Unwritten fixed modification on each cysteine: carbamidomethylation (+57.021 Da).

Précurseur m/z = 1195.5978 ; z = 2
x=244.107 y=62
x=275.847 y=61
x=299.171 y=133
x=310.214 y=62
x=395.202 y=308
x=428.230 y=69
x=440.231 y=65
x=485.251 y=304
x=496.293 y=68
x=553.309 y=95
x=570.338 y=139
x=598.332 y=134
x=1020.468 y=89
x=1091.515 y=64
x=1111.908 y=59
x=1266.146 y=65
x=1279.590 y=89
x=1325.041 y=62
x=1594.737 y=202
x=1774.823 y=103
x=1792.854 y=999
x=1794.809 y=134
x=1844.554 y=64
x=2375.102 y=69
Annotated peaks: 395.20 -> y3, 1020.47 -> y8, 1091.52 -> y9, 1279.59 -> y11, 1594.74 -> y14, 1792.85 -> y16, 428.23 -> b4, 485.25 -> b5, 598.33 -> b6, 1774.82 -> y16-H2O, 570.34 -> a6, 244.11 -> int WG
Best hit: GALWGIPTPAFSTALSFYDGYR (prob. 0.90)
Mods: none; Chemical formula: C114H160N26O31; Calculated mass: 2389.1743 Da; Explained intensity: 73%; Backbone bonds with an ion: 8 of 21; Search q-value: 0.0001; Protein match: 6-phosphogluconate dehydrogenase, decarboxylating (ASPBRDRAFT_70964, A0A1L9V0W5); Organism: Aspergillus brasiliensis

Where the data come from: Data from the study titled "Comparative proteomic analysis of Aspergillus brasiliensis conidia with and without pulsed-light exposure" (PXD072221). Source organism: Aspergillus brasiliensis CBS 101740. Enzyme used for proteolysis: trypsin. Acquisition was done on Q Exactive HF.